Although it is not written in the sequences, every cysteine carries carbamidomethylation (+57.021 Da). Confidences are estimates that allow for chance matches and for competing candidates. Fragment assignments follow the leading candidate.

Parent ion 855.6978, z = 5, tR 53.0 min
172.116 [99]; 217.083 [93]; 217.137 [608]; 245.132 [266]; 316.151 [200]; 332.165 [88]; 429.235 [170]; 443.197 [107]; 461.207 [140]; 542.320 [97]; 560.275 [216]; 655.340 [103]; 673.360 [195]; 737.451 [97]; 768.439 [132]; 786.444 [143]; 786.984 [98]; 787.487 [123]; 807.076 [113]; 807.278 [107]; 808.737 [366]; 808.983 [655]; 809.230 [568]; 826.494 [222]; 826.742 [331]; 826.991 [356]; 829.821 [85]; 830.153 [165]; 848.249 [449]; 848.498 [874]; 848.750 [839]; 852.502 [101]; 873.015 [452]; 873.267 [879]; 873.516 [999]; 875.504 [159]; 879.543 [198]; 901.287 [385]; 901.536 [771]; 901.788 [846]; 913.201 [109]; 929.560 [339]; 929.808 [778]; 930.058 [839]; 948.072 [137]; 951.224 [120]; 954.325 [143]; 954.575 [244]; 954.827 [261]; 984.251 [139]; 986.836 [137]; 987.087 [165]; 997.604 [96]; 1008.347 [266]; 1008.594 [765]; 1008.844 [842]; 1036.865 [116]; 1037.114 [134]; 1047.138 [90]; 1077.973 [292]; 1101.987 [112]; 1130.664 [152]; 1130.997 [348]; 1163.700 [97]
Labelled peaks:
* 737.45 = y13^2
* 786.98 = y14^2 +V
* 879.54 = y16^2 +GK
* 948.07 = y17^2 +H
* 997.60 = y18^2 +V
* 1047.14 = y19^2 +V
* 829.82 = y23^3
* 875.50 = y24^3 +H
* 913.20 = y25^3 +L
* 1077.97 = y30^3
* 1130.66 = y32^3 +SA
* 245.13 = b2 +ML
* 332.17 = b3 +S
* 461.21 = b4 +E
* 560.28 = b5 +V
* 673.36 = b6 +L
* 786.44 = b7 +L
* 901.54 = y7-H2O
* 443.20 = b4-H2O
* 768.44 = b7-H2O
* 217.14 = a2
* 316.15 = internal SEV
* 429.24 = internal LSEV
* 787.49 = y14^2+i
* 830.15 = y23^3+i
* 1131.00 = y32^3+i
Possible identities: {"MLSEVLLVSAPGKVILHGEHAVVHGKVALAVSLNLRTFLR": "90%"}
PTMs: none
Formula: C195H329N55O50S
Calculated monoisotopic mass: 4273.4613 Da
Mass error: -2.0 ppm
Explained intensity: 26%
Protein's organism: Homo sapiens
Observed mass: 4273.453 Da
Order not shown by the fragments: M1-L2, S9-A10, P11-I15, G18-A21, G25-K26, A28-R40

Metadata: Organism of origin: Homo sapiens. Digestion protease: trypsin. Dissociation method: HCD.